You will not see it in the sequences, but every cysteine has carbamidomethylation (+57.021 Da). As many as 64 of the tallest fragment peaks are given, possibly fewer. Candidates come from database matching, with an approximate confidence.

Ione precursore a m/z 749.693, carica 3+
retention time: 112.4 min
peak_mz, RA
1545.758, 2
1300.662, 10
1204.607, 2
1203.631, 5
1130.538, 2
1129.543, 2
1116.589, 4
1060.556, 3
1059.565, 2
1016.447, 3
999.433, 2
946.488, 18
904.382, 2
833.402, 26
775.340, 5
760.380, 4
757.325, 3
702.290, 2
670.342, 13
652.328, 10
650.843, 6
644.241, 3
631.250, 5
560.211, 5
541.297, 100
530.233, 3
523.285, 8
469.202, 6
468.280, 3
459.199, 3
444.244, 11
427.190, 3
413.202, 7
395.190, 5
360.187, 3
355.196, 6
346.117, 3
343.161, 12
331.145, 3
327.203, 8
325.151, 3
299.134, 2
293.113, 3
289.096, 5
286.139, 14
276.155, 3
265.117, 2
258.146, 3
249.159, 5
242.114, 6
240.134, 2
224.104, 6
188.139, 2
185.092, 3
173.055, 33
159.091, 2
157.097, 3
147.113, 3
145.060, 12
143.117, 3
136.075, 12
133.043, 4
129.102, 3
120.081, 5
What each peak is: 147.113 y1 +K, 276.155 y2 +E, 444.244 y4 +PA, 541.297 y5 +P, 670.342 y6 +E, 833.402 y7 +Y, 946.488 y8 +L, 1059.565 y9 +I, 1116.589 y10 +G, 1203.631 y11 +S, 1300.662 y12 +P, 650.843 y12++, 1545.758 y15 +SGT, 173.055 b1 +(carb)-E, 286.139 b2 +L, 343.161 b3 +G, 560.211 b5 +CG, 631.250 b6 +A, 702.290 b7 +A, 129.102 y1-H2O, 523.285 y5-H2O, 652.328 y6-H2O, 325.151 b3-H2O, 145.060 a1, 258.146 a2, 157.097 internal-PS-CO, 185.092 internal-PS, 224.104 internal-PSG-H2O, 242.114 internal-PSG, 265.117 internal-YE-CO, 289.096 internal-CGA, 293.113 internal-YE, 331.145 internal-LGC, 346.117 internal-GCGA, 355.196 internal-PSGI, 395.190 internal-EPPA, 468.280 internal-PSGIL, 133.043 imm. C(cam), 136.075 imm. Y
Assignment: (carb)-ELGCGAASGTPSGILYEPPAEK (very likely, 90%)
Modified residues: carbamylation on the N-terminus; Explained intensity: 81%; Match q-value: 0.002; Observed mass: 2246.057 Da

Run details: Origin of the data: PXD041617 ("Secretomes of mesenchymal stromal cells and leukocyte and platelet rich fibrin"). Sample species: Homo sapiens. Recorded for this sample: material: L-PRF conditioned medium; extract: conditioned medium, 3 kDa ultrafiltration. Digestion enzyme: trypsin. How were the spectra acquired? On LTQ Orbitrap Elite, using HCD.